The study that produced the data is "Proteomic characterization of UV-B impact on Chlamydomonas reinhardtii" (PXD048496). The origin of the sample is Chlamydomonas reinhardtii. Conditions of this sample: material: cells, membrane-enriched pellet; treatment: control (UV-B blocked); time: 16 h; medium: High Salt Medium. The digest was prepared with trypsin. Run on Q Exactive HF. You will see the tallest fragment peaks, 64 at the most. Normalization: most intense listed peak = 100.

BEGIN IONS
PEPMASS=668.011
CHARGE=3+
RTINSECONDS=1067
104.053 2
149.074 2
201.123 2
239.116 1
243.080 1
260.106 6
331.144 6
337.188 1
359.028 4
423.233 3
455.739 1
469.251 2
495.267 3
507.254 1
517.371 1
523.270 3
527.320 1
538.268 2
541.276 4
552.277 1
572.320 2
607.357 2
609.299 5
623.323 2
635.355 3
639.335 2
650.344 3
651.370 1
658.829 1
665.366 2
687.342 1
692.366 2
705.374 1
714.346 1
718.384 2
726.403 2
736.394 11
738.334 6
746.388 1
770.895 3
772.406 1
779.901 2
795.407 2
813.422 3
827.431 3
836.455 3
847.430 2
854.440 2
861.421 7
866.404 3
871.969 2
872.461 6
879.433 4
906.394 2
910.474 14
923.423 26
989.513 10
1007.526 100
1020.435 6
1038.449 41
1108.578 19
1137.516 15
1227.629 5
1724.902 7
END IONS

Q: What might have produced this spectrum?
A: {"MQAILEAHTPPSGSLGAGHK": 0.99}

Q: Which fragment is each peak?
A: 469.251 (y5), 813.422 (y9), 910.474 (y10), 455.739 (y10^2+), 1007.526 (y11), 1108.578 (y12), 623.323 (y13^2+), 658.829 (y14^2+), 779.901 (y16^2+), 836.455 (y17^2+), 871.969 (y18^2+), 260.106 (b2), 331.144 (b3), 795.407 (y9-18), 989.513 (y11-18), 495.267 (y11-18^2+), 1227.629 (y13-18), 714.346 (y15-18^2+), 770.895 (y16-18^2+), 827.431 (y17-18^2+), 1724.902 (y18-18), 243.080 (b2-17), 538.268 (b10-17^2+), 201.123 (int. SL), 239.116 (int. HT), 104.053 (immonium M)

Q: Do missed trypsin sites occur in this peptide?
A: No, none.

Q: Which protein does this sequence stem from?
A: Photosystem I P700 chlorophyll a apoprotein A2 (psaB, P09144), residues 302 to 321.